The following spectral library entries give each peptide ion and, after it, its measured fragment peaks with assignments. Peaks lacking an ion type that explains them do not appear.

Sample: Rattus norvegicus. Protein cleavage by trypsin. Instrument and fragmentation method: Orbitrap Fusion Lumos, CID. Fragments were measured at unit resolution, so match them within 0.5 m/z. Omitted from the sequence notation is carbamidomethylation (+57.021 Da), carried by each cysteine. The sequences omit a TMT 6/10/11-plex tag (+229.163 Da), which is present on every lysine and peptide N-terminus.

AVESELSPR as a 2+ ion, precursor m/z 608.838
599.82, 100% [precursor-H2O^2]
745.35, 63% [b5]
472.28, 48% [y4]
529.21, 30% [b3]
945.56, 29% [b7]
688.31, 19% [y6]
858.41, 18% [b6]
916.45, 17% [y8]
400.25, 11% [b2]
1042.51, 10% [b8]
817.29, 9% [y7]
255.12, 9% [y2-NH3]
584.32, 9% [y5-NH3]
273.17, 7% [a1]
254.08, 6% [y2-H2O]
727.40, 6% [b5-H2O]
501.37, 5% [a3]
272.12, 5% [y2]
Probability correct: 0.99

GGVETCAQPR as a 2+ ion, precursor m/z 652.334
1032.52, 100% [b8]
643.57, 76% [precursor-H2O^2]
732.36, 61% [y6]
572.29, 57% [b4]
861.36, 29% [y7]
904.46, 27% [b7]
631.31, 27% [y5]
443.26, 22% [b3]
255.18, 21% [y2-NH3]
833.37, 21% [b6]
1017.45, 19% [y9]
415.26, 16% [a3]
673.37, 14% [b5]
544.28, 13% [a4]
272.14, 11% [y2]
344.29, 11% [b2]
960.38, 9% [y8]
471.29, 8% [y4]
573.38, 8% [b4 isotope]
287.23, 6% [b1]
815.48, 5% [b6-H2O]
876.45, 5% [a7]
1014.44, 5% [b8-H2O]
400.25, 4% [y3]
632.30, 3% [y5 isotope]
1033.67, 3% [b8 isotope]
733.39, 3% [y6 isotope]
Probability correct: 0.99

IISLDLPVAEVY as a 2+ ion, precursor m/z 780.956
884.60, 100% [b6]
677.35, 45% [y6]
1280.81, 41% [b10]
1080.69, 24% [b8]
772.00, 15% [precursor-H2O^2]
1151.75, 15% [b9]
410.16, 5% [y3]
Probability correct: 0.99

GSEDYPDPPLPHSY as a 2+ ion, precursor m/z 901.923
993.44, 100% [b7]
810.38, 90% [y7]
1300.67, 9% [b10 or y11]
811.34, 9% [y7 isotope]
618.29, 8% [b4]
994.46, 5% [b7 isotope]
892.92, 4% [precursor-H2O^2]
1185.58, 4% [y10]
781.30, 3% [b5]
Probability correct: 0.99